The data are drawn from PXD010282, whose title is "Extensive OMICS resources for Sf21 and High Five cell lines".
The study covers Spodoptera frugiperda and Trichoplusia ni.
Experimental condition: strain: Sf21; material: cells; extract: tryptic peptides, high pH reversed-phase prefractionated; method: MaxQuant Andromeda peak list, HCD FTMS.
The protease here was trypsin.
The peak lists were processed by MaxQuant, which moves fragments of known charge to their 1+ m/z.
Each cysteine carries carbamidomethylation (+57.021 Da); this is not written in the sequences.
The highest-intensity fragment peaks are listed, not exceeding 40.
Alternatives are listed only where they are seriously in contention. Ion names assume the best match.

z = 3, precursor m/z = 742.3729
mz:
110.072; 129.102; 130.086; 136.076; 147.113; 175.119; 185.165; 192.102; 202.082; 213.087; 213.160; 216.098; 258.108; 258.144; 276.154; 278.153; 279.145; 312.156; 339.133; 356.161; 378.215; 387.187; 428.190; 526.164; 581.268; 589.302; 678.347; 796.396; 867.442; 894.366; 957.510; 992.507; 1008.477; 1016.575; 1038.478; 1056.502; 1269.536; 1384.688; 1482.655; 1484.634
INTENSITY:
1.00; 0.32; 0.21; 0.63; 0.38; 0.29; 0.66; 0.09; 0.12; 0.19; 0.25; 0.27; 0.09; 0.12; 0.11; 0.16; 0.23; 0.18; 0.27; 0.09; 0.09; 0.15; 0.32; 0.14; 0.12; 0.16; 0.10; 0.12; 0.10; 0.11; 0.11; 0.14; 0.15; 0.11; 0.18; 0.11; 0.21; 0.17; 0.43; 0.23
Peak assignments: {"y_1 +K": 147.113, "y_1-H2O": 129.102, "y_1-NH3": 130.086, "imm H": 110.072, "imm Y": 136.076}
First choice: YTHEM[Oxidation]ILHSSDIQALSHVK
Estimated probability: 60%
Close rivals: anything else, probability 40%
Measured neutral mass: 2224.097 Da